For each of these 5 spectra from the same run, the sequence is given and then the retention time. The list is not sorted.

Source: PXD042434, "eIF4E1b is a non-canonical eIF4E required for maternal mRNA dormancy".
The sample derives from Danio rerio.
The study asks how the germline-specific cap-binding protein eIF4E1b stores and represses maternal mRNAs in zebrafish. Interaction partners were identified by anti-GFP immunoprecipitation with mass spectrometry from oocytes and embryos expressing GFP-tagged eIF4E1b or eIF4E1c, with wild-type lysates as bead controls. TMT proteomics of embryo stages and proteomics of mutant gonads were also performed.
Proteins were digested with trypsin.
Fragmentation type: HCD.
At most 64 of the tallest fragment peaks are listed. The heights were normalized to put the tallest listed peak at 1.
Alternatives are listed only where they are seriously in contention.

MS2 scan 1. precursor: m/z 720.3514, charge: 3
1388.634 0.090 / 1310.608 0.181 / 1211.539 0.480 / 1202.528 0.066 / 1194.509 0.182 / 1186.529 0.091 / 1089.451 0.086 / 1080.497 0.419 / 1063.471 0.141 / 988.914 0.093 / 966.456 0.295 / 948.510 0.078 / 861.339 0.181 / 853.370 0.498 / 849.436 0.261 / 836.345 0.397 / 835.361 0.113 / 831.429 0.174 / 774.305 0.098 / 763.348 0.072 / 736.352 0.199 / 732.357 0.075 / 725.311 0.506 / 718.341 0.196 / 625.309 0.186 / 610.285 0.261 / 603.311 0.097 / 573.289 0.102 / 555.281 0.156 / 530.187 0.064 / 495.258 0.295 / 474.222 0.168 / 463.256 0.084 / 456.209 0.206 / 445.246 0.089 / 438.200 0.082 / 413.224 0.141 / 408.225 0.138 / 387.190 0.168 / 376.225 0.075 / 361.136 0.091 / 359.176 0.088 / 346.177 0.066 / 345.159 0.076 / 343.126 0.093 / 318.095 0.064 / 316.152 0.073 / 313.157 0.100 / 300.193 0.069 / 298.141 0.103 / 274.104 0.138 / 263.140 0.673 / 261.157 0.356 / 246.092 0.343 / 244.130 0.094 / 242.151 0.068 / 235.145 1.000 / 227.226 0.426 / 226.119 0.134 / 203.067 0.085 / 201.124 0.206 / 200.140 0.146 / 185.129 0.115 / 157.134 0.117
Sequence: VYLSADSLVMNLQDDSFNK
Assignment confidence: 0.99
Next best: none
Labelled peaks:
1388.634 0.090 "none" / 1310.608 0.181 "y11" / 1211.539 0.480 "y10" / 1202.528 0.066 "none" / 1194.509 0.182 "y10-NH3" / 1186.529 0.091 "none" / 1089.451 0.086 "none" / 1080.497 0.419 "y9" / 1063.471 0.141 "y9-NH3" / 988.914 0.093 "none" / 966.456 0.295 "y8" / 948.510 0.078 "b9" / 861.339 0.181 "none" / 853.370 0.498 "y7" / 849.436 0.261 "b8" / 836.345 0.397 "y7-NH3" / 835.361 0.113 "y7-H2O" / 831.429 0.174 "b8-H2O" / 774.305 0.098 "none" / 763.348 0.072 "none" / 736.352 0.199 "b7" / 732.357 0.075 "none" / 725.311 0.506 "y6" / 718.341 0.196 "b7-H2O" / 625.309 0.186 "none" / 610.285 0.261 "y5" / 603.311 0.097 "none" / 573.289 0.102 "none" / 555.281 0.156 "none" / 530.187 0.064 "none" / 495.258 0.295 "y4" / 474.222 0.168 "none" / 463.256 0.084 "b4" / 456.209 0.206 "none" / 445.246 0.089 "b4-H2O" / 438.200 0.082 "none" / 413.224 0.141 "none" / 408.225 0.138 "y3" / 387.190 0.168 "int(LSAD)" / 376.225 0.075 "b3" / 361.136 0.091 "int(SADS)" / 359.176 0.088 "int(MNL)" / 346.177 0.066 "none" / 345.159 0.076 "int(VMN)" / 343.126 0.093 "none" / 318.095 0.064 "int(DDS)" / 316.152 0.073 "int(DSL)" / 313.157 0.100 "none" / 300.193 0.069 "int(SLV)" / 298.141 0.103 "int(DSL-H2O)" / 274.104 0.138 "int(SAD)" / 263.140 0.673 "b2" / 261.157 0.356 "y2" / 246.092 0.343 "int(MN)" / 244.130 0.094 "y2-NH3" / 242.151 0.068 "int(LQ)" / 235.145 1.000 "a2" / 227.226 0.426 "none" / 226.119 0.134 "none" / 203.067 0.085 "int(DS)" / 201.124 0.206 "int(LS)" / 200.140 0.146 "none" / 185.129 0.115 "none" / 157.134 0.117 "none"
Recorded at 108.8 min

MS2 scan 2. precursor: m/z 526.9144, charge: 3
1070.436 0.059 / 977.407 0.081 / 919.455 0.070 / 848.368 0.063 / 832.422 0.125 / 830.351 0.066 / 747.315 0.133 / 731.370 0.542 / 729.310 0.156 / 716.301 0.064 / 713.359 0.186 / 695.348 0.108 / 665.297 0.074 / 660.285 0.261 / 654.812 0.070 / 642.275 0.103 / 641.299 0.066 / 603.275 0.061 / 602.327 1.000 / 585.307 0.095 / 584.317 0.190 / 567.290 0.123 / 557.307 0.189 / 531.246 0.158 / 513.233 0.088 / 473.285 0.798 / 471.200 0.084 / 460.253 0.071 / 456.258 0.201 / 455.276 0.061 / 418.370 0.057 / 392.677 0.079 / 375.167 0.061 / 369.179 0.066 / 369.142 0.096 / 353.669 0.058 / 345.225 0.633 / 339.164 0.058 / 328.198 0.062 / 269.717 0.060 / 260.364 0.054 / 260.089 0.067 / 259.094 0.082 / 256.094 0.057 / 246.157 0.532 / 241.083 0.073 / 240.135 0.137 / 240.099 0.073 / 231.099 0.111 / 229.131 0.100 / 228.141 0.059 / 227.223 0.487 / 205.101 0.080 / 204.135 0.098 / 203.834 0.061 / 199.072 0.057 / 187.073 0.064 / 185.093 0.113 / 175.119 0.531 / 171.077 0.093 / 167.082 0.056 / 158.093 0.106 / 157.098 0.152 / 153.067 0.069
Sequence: GSEKEESTEEQVAR
Assignment confidence: 0.99
Next best: none
Labelled peaks:
1070.436 0.059 "none" / 977.407 0.081 "b9" / 919.455 0.070 "y8" / 848.368 0.063 "b8" / 832.422 0.125 "y7" / 830.351 0.066 "b8-H2O" / 747.315 0.133 "b7" / 731.370 0.542 "y6" / 729.310 0.156 "b7-H2O" / 716.301 0.064 "none" / 713.359 0.186 "y6-H2O" / 695.348 0.108 "none" / 665.297 0.074 "none" / 660.285 0.261 "b6" / 654.812 0.070 "none" / 642.275 0.103 "b6-H2O" / 641.299 0.066 "none" / 603.275 0.061 "none" / 602.327 1.000 "y5" / 585.307 0.095 "none" / 584.317 0.190 "y5-H2O" / 567.290 0.123 "none" / 557.307 0.189 "none" / 531.246 0.158 "b5" / 513.233 0.088 "b5-H2O" / 473.285 0.798 "y4" / 471.200 0.084 "none" / 460.253 0.071 "none" / 456.258 0.201 "y4-NH3" / 455.276 0.061 "y4-H2O" / 418.370 0.057 "none" / 392.677 0.079 "none" / 375.167 0.061 "none" / 369.179 0.066 "none" / 369.142 0.096 "none" / 353.669 0.058 "none" / 345.225 0.633 "y3" / 339.164 0.058 "none" / 328.198 0.062 "y3-NH3" / 269.717 0.060 "none" / 260.364 0.054 "none" / 260.089 0.067 "none" / 259.094 0.082 "int(EE)" / 256.094 0.057 "b3-H2O" / 246.157 0.532 "y2" / 241.083 0.073 "int(EE-H2O)" / 240.135 0.137 "none" / 240.099 0.073 "none" / 231.099 0.111 "int(TE)" / 229.131 0.100 "y2-NH3" / 228.141 0.059 "none" / 227.223 0.487 "none" / 205.101 0.080 "none" / 204.135 0.098 "none" / 203.834 0.061 "none" / 199.072 0.057 "none" / 187.073 0.064 "none" / 185.093 0.113 "none" / 175.119 0.531 "y1" / 171.077 0.093 "none" / 167.082 0.056 "none" / 158.093 0.106 "y1-NH3" / 157.098 0.152 "none" / 153.067 0.069 "none"
Recorded at 16.9 min

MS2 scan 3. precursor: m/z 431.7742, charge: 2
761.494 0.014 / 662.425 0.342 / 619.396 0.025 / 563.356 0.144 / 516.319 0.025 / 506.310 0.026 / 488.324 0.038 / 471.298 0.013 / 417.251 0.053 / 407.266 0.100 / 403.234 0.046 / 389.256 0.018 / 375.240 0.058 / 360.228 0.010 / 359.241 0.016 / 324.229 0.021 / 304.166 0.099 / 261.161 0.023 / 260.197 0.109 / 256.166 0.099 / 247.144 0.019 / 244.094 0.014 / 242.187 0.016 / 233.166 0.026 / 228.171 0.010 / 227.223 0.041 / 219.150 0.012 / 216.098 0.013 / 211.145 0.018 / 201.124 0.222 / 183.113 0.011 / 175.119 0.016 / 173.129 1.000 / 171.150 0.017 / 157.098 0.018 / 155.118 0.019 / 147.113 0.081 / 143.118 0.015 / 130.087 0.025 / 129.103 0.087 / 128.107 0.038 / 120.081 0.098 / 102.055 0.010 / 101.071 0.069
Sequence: TVVGVFLK
Assignment confidence: 0.99
Next best: none
Labelled peaks:
761.494 0.014 "y7" / 662.425 0.342 "y6" / 619.396 0.025 "none" / 563.356 0.144 "y5" / 516.319 0.025 "none" / 506.310 0.026 "none" / 488.324 0.038 "y4-H2O" / 471.298 0.013 "none" / 417.251 0.053 "int(GVFL)" / 407.266 0.100 "y3" / 403.234 0.046 "int(VGVF)" / 389.256 0.018 "y3-H2O" / 375.240 0.058 "none" / 360.228 0.010 "int(VFL)" / 359.241 0.016 "none" / 324.229 0.021 "none" / 304.166 0.099 "int(GVF)" / 261.161 0.023 "int(FL)" / 260.197 0.109 "y2" / 256.166 0.099 "int(VVG)" / 247.144 0.019 "int(VF)" / 244.094 0.014 "none" / 242.187 0.016 "y2-H2O" / 233.166 0.026 "int(FL-CO)" / 228.171 0.010 "none" / 227.223 0.041 "none" / 219.150 0.012 "int(VF-CO)" / 216.098 0.013 "none" / 211.145 0.018 "none" / 201.124 0.222 "b2" / 183.113 0.011 "b2-H2O" / 175.119 0.016 "none" / 173.129 1.000 "a2" / 171.150 0.017 "none" / 157.098 0.018 "int(VG)" / 155.118 0.019 "none" / 147.113 0.081 "y1" / 143.118 0.015 "none" / 130.087 0.025 "y1-NH3" / 129.103 0.087 "y1-H2O" / 128.107 0.038 "none" / 120.081 0.098 "imm. F" / 102.055 0.010 "none" / 101.071 0.069 "none"
Recorded at 66.3 min

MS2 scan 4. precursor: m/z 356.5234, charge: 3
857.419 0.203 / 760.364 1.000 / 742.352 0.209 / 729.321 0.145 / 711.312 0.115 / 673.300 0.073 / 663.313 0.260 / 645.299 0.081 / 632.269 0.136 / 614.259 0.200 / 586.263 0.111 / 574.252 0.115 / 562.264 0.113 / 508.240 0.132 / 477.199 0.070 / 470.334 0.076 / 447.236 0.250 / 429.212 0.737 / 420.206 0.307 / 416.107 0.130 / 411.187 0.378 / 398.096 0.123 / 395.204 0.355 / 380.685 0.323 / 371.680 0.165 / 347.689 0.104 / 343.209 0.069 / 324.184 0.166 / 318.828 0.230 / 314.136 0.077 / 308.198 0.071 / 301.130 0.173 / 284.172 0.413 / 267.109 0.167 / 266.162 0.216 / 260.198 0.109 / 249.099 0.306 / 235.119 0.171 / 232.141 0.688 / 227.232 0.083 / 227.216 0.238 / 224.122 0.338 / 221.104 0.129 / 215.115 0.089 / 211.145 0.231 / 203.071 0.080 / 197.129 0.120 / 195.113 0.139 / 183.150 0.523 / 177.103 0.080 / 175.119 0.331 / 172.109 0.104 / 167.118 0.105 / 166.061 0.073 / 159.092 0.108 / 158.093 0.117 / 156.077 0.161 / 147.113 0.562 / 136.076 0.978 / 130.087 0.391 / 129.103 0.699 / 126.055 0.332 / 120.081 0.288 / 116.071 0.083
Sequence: LPPPTDYHK
Assignment confidence: 0.99
Next best: none
Labelled peaks:
857.419 0.203 "y7" / 760.364 1.000 "y6" / 742.352 0.209 "y6-H2O" / 729.321 0.145 "none" / 711.312 0.115 "int(PPTDYH)" / 673.300 0.073 "none" / 663.313 0.260 "y5" / 645.299 0.081 "y5-H2O" / 632.269 0.136 "none" / 614.259 0.200 "int(PTDYH)" / 586.263 0.111 "none" / 574.252 0.115 "int(PPTDY)" / 562.264 0.113 "y4" / 508.240 0.132 "int(PPPTD)" / 477.199 0.070 "int(PTDY)" / 470.334 0.076 "none" / 447.236 0.250 "y3" / 429.212 0.737 "y7^2" / 420.206 0.307 "y7-H2O^2" / 416.107 0.130 "none" / 411.187 0.378 "int(PPTD)" / 398.096 0.123 "none" / 395.204 0.355 "none" / 380.685 0.323 "y6^2" / 371.680 0.165 "y6-H2O^2" / 347.689 0.104 "none" / 343.209 0.069 "none" / 324.184 0.166 "none" / 318.828 0.230 "y8^3" / 314.136 0.077 "int(PTD)" / 308.198 0.071 "b3" / 301.130 0.173 "int(YH)" / 284.172 0.413 "y2" / 267.109 0.167 "none" / 266.162 0.216 "y2-H2O" / 260.198 0.109 "none" / 249.099 0.306 "none" / 235.119 0.171 "none" / 232.141 0.688 "none" / 227.232 0.083 "none" / 227.216 0.238 "none" / 224.122 0.338 "y3^2" / 221.104 0.129 "none" / 215.115 0.089 "none" / 211.145 0.231 "b2" / 203.071 0.080 "none" / 197.129 0.120 "none" / 195.113 0.139 "int(PP)" / 183.150 0.523 "a2" / 177.103 0.080 "none" / 175.119 0.331 "none" / 172.109 0.104 "none" / 167.118 0.105 "int(PP-CO)" / 166.061 0.073 "none" / 159.092 0.108 "none" / 158.093 0.117 "none" / 156.077 0.161 "none" / 147.113 0.562 "y1" / 136.076 0.978 "imm. Y" / 130.087 0.391 "y1-NH3" / 129.103 0.699 "y1-H2O" / 126.055 0.332 "none" / 120.081 0.288 "none" / 116.071 0.083 "none"
Recorded at 22.3 min

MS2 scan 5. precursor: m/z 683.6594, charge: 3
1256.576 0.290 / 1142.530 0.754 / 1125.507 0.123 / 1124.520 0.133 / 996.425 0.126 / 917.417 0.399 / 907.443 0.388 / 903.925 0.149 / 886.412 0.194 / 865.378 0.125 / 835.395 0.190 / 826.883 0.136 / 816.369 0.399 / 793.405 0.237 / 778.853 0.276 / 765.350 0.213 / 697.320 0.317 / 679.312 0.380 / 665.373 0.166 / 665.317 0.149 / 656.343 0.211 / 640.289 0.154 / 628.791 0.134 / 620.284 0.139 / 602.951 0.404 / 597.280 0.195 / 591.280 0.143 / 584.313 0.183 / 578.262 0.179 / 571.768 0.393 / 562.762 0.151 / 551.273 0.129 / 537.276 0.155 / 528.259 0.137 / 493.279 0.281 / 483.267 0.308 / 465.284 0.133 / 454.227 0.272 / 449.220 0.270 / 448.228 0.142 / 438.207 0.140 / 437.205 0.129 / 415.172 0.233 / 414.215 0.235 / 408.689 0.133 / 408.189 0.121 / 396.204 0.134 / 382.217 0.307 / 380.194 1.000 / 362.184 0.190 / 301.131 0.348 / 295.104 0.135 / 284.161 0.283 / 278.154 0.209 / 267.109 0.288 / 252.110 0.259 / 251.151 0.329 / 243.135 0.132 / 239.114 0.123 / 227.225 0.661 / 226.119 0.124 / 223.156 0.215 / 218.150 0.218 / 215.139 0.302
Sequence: IEHLYHNPQTHTEGNMK
Assignment confidence: 0.99
Next best: none
Labelled peaks:
1256.576 0.290 "y11" / 1142.530 0.754 "y10" / 1125.507 0.123 "y10-NH3" / 1124.520 0.133 "y10-H2O" / 996.425 0.126 "none" / 917.417 0.399 "y8" / 907.443 0.388 "b7" / 903.925 0.149 "y15^2" / 886.412 0.194 "b15^2" / 865.378 0.125 "none" / 835.395 0.190 "y14^2" / 826.883 0.136 "y14-NH3^2" / 816.369 0.399 "y7" / 793.405 0.237 "b6" / 778.853 0.276 "y13^2" / 765.350 0.213 "none" / 697.320 0.317 "y12^2" / 679.312 0.380 "y6" / 665.373 0.166 "none" / 665.317 0.149 "none" / 656.343 0.211 "b5" / 640.289 0.154 "none" / 628.791 0.134 "y11^2" / 620.284 0.139 "none" / 602.951 0.404 "y15^3" / 597.280 0.195 "none" / 591.280 0.143 "none" / 584.313 0.183 "none" / 578.262 0.179 "y5" / 571.768 0.393 "y10^2" / 562.762 0.151 "y10-H2O^2" / 551.273 0.129 "int(HLYH)" / 537.276 0.155 "none" / 528.259 0.137 "int(LYHN)" / 493.279 0.281 "b4" / 483.267 0.308 "none" / 465.284 0.133 "a4" / 454.227 0.272 "b7^2" / 449.220 0.270 "y4" / 448.228 0.142 "none" / 438.207 0.140 "none" / 437.205 0.129 "none" / 415.172 0.233 "int(YHN)" / 414.215 0.235 "int(HLY)" / 408.689 0.133 "y7^2" / 408.189 0.121 "none" / 396.204 0.134 "none" / 382.217 0.307 "none" / 380.194 1.000 "b3" / 362.184 0.190 "b3-H2O" / 301.131 0.348 "int(YH)" / 295.104 0.135 "none" / 284.161 0.283 "none" / 278.154 0.209 "y2" / 267.109 0.288 "int(EH)" / 252.110 0.259 "int(HN)" / 251.151 0.329 "int(HL)" / 243.135 0.132 "b2" / 239.114 0.123 "int(TH)" / 227.225 0.661 "none" / 226.119 0.124 "int(PQ)" / 223.156 0.215 "int(HL-CO)" / 218.150 0.218 "none" / 215.139 0.302 "a2"
Recorded at 22.4 min